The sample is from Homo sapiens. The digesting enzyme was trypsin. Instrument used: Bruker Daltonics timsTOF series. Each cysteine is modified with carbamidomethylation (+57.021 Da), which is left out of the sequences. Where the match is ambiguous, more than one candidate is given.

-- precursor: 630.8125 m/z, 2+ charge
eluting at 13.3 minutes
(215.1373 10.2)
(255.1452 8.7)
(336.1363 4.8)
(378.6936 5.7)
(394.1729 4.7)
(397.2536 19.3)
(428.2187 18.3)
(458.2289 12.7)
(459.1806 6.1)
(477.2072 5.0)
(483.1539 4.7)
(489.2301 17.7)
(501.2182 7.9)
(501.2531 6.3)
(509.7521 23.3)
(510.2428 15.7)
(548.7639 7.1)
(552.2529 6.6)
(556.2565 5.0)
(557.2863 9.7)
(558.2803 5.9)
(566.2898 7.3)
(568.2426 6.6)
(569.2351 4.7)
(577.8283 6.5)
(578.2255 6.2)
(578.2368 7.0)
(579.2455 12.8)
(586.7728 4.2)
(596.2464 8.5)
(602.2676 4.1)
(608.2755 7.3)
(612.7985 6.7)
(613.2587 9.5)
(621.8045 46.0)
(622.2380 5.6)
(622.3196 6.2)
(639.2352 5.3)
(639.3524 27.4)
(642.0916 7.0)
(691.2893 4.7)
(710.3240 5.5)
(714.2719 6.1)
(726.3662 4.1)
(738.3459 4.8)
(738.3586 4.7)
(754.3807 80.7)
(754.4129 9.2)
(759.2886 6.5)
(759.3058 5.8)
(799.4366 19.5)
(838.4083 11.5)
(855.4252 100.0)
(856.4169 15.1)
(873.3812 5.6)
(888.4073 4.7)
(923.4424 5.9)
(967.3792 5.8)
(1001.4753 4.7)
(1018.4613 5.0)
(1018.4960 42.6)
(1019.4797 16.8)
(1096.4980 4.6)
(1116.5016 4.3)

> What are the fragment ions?
397.2536 [y(3)]; 639.3524 [y(5)]; 754.3807 [y(6)]; 855.4252 [y(7)]; 428.2187 [y(7)²⁺]; 1018.4960 [y(8)]; 509.7521 [y(8)²⁺]; 566.2898 [y(9)²⁺]; 501.2182 [b(8)²⁺]; 622.3196 [y(5)-NH3]; 838.4083 [y(7)-NH3]; 1001.4753 [y(8)-NH3]; 557.2863 [y(9)-H2O²⁺]; 489.2301 [b(4)-H2O]; 1096.4980 [b(9)-H2O]; 215.1373 [a(2)]; 621.8045 [precursor-H2O²⁺]; 459.1806 [int. TDNQ]

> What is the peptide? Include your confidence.
ELYTDNQHLK
Posterior probability: 99%

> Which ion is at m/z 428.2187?
m/z 428.2187 represents y(7)²⁺, namely the last 7 residues (TDNQHLK), charge 2+.